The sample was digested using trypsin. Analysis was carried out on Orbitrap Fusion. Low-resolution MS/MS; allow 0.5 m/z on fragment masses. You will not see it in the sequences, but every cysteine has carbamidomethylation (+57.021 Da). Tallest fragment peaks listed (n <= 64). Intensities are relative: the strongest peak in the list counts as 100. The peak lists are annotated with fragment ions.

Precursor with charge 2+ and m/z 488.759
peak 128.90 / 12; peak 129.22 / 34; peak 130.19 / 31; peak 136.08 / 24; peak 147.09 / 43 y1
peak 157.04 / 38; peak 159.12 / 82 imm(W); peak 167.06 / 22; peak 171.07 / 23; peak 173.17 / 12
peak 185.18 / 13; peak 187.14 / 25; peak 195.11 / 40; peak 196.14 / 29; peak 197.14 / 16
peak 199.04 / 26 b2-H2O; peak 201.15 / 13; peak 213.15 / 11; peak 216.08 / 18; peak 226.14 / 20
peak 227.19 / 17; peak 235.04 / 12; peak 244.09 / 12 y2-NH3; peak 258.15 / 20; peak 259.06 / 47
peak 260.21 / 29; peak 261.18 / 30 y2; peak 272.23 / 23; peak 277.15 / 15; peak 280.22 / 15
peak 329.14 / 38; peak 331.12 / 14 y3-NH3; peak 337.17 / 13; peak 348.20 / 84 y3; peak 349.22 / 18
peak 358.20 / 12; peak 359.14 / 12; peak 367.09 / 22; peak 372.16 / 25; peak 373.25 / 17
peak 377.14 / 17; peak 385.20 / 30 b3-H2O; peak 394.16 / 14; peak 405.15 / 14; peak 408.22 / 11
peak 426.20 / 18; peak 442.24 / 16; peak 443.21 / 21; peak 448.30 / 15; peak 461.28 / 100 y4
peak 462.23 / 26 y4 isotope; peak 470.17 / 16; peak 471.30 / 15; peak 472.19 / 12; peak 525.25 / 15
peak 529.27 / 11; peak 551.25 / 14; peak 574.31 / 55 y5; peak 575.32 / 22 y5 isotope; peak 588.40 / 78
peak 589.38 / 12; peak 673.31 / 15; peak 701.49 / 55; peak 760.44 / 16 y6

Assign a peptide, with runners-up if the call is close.
ESWILSNK
Estimated confidence: firm

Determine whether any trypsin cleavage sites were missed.
None were missed.